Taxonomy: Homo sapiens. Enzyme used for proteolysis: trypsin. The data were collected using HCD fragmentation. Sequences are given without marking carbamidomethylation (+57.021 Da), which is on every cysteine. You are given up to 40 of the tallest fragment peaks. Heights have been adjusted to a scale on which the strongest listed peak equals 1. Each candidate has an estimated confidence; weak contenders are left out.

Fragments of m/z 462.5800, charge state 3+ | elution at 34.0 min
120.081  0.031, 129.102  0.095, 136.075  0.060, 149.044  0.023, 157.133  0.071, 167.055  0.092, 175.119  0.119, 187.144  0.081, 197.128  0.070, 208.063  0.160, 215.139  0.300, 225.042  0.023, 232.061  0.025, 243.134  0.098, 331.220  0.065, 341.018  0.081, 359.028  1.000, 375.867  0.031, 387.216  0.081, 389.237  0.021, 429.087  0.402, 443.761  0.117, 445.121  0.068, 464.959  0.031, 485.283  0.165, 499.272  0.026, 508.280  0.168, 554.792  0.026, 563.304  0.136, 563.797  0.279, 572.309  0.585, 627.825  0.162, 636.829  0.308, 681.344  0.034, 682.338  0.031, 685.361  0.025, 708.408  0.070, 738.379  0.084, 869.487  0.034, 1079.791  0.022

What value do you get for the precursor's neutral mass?
That works out to 1384.718 Da: (m/z − 1.00728) × 3.

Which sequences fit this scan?
LEQELALEERR (confidence 0.90)

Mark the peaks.
| m/z | ion |
|---|---|
| 572.309 | y9++ |
| 636.829 | y10++ |
| 215.139 | a2 |
| 563.797 | y9-NH3++ |
| 508.280 | y8++ |
| 627.825 | y10-H2O++ |
| 563.304 | y9-H2O++ |
| 175.119 | y1 |
| 443.761 | y7++ |
| 243.134 | b2 |
| 387.216 | y6++ |
| 331.220 | y2 |
| 869.487 | y7-NH3 |
| 499.272 | y8-H2O++ |
| 685.361 | y5-NH3 |

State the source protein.
SWI/SNF-related matrix-associated actin-dependent regulator of chromatin subfamily E member 1-related (HMG20B, Q9P0W2), residues 234 to 244.

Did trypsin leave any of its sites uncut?
The count is 1, after R10.

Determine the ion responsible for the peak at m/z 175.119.
The ion at m/z 175.119 is y1, corresponding to the last residue (R), charge 1+.